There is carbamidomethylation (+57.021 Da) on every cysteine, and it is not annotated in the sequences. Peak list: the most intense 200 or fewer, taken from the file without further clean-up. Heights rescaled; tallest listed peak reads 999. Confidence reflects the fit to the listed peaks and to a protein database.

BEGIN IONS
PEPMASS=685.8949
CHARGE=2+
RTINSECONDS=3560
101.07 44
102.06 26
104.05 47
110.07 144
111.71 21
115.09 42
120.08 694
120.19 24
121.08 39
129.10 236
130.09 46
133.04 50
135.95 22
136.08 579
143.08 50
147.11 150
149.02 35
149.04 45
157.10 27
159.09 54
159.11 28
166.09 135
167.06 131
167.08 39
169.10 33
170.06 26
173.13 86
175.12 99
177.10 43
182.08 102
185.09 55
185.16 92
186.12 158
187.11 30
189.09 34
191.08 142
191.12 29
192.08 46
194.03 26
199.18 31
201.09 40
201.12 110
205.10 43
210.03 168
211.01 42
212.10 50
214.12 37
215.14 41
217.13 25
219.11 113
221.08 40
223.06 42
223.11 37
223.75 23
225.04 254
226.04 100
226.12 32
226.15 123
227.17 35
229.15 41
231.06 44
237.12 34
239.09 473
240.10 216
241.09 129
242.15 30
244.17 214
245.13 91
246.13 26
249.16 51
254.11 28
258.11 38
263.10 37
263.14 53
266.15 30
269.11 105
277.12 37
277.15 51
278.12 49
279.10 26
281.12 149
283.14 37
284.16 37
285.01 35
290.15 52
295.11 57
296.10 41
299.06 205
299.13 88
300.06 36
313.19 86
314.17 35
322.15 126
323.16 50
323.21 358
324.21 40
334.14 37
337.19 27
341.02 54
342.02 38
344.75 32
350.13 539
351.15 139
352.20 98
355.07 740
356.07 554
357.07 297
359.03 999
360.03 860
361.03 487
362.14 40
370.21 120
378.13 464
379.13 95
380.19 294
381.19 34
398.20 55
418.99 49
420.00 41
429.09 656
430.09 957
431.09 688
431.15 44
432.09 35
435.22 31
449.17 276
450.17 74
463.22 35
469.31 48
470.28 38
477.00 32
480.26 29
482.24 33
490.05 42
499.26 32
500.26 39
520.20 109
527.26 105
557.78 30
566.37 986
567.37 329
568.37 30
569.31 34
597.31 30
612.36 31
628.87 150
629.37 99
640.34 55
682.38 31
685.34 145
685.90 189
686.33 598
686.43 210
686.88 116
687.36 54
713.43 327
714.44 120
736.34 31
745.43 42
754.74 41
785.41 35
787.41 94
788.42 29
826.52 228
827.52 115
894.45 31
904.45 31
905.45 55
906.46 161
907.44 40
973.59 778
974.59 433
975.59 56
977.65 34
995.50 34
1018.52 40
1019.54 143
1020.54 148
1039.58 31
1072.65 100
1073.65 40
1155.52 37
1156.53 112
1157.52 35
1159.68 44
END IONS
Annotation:
120.08	Imm-F
121.08	Imm-F iso1
129.10	y1-H2O
130.09	y1-NH3
147.11	y1
212.10	b3
226.15	y2-H2O
244.17	y2
266.15	internal PSV-H2O
281.12	b4-H2O
284.16	internal PSV
299.13	b4
323.21	internal PPK
324.21	internal PPK iso1
370.21	a5
380.19	b5-H2O
381.19	b5-H2O iso1
398.20	b5
469.31	y4
527.26	b6-H2O
566.37	y5
567.37	y5 iso1
568.37	y5 iso2
628.87	y11 2+
629.37	y11 2+ iso1
640.34	b7-H2O
713.43	y6
714.44	y6 iso1
787.41	b8-H2O
826.52	y7
827.52	y7 iso1
973.59	y8
974.59	y8 iso1
975.59	y8 iso2
1072.65	y9
1073.65	y9 iso1
1159.68	y10
Peptide call: GGPSVFLFPPKPK, moderate; or GGPSVFIFPPKPK, very weak
I/L variants: identical fragment masses.
Observed mass: 1369.775 Da

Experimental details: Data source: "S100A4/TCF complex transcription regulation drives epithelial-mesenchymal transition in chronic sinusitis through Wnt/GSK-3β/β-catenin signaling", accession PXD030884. Organism(s): Homo sapiens. Recorded for this sample: material: nasal mucosa tissue; clinical group: chronic rhinosinusitis. Proteolysis: trypsin. Measured on Q Exactive HF (HCD).